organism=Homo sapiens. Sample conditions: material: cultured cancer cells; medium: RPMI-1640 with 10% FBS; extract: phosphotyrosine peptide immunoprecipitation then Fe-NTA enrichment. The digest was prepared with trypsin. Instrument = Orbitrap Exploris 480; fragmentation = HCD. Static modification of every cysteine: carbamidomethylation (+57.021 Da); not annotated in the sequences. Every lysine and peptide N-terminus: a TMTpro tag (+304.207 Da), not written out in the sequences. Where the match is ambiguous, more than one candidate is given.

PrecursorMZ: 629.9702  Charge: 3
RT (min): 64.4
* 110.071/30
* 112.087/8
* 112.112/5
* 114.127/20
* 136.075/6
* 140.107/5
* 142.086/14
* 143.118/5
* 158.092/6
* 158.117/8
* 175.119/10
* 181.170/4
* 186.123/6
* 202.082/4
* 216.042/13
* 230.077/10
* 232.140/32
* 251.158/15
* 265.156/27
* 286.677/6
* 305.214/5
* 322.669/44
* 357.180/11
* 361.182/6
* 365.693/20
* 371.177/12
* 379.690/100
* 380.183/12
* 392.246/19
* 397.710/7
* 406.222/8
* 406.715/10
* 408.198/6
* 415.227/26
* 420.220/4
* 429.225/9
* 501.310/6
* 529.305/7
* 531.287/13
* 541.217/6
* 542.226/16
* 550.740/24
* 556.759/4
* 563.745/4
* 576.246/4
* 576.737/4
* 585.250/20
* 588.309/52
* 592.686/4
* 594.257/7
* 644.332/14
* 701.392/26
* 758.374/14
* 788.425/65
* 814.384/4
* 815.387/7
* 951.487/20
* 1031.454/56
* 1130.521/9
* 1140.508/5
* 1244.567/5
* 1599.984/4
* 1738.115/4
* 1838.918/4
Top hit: SHDNVY(ph)SLGGLEGR
Estimated probability: 99%
Competing matches: n/a
PTMs: phosphorylation on Y6; Formula: C71[13C]7H124N21[15N]2O29P; Precursor error: +2.1 ppm; Share of listed intensity explained: 73%; Protein: Pleckstrin homology-like domain family B member 2 (PHLDB2, Q86SQ0); Protein's organism: Homo sapiens; Neutral mass: 1886.889 Da
Ion assignments: imm(H) = 110.071; imm(R-NH3) = 112.087; imm(Y) = 136.075; y1-NH3+ = 158.092; y1+ = 175.119; internal DN-CO = 202.082; imm(Y(ph)) = 216.042; internal DN = 230.077; y2+ = 232.140; b2++ = 265.156; intact tag = 305.214; b3++ = 322.669; y3+ = 361.182; b4-NH3++ = 371.177; b4++ = 379.690; b1+ = 392.246; b5-H2O++ = 420.220; b5++ = 429.225; a2+ = 501.310; b2+ = 529.305; y5+ = 531.287; b6-NH3++ = 542.226; b6++ = 550.740; y10-H2O++ = 556.759; b7-H2O++ = 585.250; y6+ = 588.309; b7++ = 594.257; b3+ = 644.332; y7+ = 701.392; b4+ = 758.374; y8+ = 788.425; y9+ = 1031.454; y10+ = 1130.521; y11+ = 1244.567